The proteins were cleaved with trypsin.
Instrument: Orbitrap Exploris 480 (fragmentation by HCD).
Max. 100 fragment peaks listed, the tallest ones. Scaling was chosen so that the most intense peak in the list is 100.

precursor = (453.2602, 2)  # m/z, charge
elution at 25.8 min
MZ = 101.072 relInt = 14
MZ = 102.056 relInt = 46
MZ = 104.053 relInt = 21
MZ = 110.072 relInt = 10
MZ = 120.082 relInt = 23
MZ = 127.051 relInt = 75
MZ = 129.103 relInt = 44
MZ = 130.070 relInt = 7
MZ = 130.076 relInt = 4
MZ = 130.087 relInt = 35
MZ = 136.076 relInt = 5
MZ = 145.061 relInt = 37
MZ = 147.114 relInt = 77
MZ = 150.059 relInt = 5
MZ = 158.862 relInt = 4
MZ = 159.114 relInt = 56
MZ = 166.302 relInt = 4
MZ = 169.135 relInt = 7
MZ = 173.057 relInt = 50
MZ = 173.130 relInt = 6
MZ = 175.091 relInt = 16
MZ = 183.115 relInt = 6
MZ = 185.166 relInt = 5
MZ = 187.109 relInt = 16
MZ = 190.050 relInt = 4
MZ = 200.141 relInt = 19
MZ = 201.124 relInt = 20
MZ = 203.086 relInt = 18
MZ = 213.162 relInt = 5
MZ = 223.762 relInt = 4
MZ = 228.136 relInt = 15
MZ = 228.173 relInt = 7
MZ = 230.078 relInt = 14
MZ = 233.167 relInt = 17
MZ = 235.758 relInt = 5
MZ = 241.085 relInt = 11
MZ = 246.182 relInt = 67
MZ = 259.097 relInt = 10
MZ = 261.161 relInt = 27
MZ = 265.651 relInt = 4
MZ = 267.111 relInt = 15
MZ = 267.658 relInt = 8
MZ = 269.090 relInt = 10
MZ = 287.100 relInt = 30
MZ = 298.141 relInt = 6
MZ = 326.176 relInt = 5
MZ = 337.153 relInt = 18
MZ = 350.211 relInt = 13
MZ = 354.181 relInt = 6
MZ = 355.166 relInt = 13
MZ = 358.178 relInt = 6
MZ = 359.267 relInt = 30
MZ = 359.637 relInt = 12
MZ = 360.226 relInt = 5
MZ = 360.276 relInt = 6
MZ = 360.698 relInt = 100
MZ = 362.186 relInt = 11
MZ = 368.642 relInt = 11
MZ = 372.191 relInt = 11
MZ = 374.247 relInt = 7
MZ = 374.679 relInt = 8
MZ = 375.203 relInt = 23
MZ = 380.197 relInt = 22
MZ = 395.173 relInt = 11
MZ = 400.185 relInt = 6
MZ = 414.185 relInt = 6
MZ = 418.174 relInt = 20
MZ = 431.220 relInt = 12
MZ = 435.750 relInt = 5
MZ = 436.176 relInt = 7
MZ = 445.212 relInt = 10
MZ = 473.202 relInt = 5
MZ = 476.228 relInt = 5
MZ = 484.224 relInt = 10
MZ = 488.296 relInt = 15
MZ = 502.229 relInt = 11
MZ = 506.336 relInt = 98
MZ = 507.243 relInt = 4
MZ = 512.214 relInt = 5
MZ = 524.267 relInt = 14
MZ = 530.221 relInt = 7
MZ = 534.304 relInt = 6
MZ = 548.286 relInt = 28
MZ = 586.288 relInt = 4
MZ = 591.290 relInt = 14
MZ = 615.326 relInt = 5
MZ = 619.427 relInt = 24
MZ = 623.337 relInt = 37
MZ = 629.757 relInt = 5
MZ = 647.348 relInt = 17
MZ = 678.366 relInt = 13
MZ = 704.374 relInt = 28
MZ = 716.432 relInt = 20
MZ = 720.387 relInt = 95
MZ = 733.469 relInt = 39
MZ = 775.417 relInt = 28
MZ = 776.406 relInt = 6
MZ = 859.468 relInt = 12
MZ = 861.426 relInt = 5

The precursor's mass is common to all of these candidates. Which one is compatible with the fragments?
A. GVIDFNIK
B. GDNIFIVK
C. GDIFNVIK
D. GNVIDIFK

GDNIFIVK, candidate B.

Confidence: very high
Assignments:
mz,ion
147.114,y1
246.182,y2
359.267,y3
506.336,y4
619.427,y5
733.469,y6
173.057,b2
287.100,b3
400.185,b4
129.103,y1-H2O
130.087,y1-NH3
228.173,y2-H2O
716.432,y6-NH3
269.090,b3-H2O
145.061,a2
372.191,a4
374.247,int IFI
375.203,int NIF
120.082,Imm-F